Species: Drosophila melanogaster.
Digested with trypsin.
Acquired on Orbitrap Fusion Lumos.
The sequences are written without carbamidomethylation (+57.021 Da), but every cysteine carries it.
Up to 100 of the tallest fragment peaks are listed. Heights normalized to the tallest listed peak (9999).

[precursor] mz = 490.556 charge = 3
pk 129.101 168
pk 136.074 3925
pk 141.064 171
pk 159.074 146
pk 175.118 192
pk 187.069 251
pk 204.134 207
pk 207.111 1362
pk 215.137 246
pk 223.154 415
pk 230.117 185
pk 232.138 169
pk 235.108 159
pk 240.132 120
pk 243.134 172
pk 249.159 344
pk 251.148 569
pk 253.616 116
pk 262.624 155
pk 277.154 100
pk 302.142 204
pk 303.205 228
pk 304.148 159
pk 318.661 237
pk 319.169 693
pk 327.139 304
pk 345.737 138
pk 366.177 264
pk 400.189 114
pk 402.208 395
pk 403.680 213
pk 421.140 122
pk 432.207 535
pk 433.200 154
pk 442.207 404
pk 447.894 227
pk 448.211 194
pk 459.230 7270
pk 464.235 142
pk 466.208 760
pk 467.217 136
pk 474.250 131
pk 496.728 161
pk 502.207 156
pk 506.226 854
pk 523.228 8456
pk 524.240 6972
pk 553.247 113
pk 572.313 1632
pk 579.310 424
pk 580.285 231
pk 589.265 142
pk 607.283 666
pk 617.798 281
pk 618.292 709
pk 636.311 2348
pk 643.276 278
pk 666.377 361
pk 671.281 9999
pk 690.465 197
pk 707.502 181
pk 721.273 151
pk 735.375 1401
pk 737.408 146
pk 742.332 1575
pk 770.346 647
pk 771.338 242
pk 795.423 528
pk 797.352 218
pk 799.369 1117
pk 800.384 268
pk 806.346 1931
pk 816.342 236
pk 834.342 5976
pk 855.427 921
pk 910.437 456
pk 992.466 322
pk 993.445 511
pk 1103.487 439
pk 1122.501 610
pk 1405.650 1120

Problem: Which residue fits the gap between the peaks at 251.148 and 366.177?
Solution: Taking the difference yields 115.029, in agreement with aspartate (D), residue mass 115.027.

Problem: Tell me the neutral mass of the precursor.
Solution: 1468.646 Da, from (m/z − 1.00728) × 3.

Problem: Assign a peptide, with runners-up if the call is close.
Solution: HIDTGM(ox)YLGM(ox)SGR
Match confidence: 0.99

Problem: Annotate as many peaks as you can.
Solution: 671.281 is b6, 523.228 is y5, 459.230 is y5-CH4SO, 524.240 is b5, 834.342 is b7, 136.074 is imm. Y, 636.311 is y6, 806.346 is a7, 572.313 is y6-CH4SO, 735.375 is y7-CH4SO, 799.369 is y7, 506.226 is b5-H2O, 466.208 is y4, 618.292 is y6-H2O, 319.169 is y3, 607.283 is b6-CH4SO, 770.346 is b7-CH4SO, 251.148 is b2, 223.154 is a2, 402.208 is y4-CH4SO, 249.159 is internal YL-CO, 327.139 is b6-H2O 2+, 366.177 is b3, 318.661 is y6 2+, 816.342 is b7-H2O, 302.142 is y3-NH3, 175.118 is y1, 141.064 is internal TG-H2O, 232.138 is y2, 502.207 is y9 2+, 262.624 is b5 2+, 159.074 is internal TG, 467.217 is b4, 253.616 is b5-H2O 2+, 400.189 is y7 2+, 277.154 is internal YL

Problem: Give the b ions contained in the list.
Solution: b2, b3, b4, b5, b6 and b7.

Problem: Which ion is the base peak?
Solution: m/z 671.281 corresponds to b6, i.e. the first 6 residues (HIDTGM), charge 1+.

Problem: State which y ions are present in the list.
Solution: y1, y2, y3, y4, y5, y6, y7 and y9.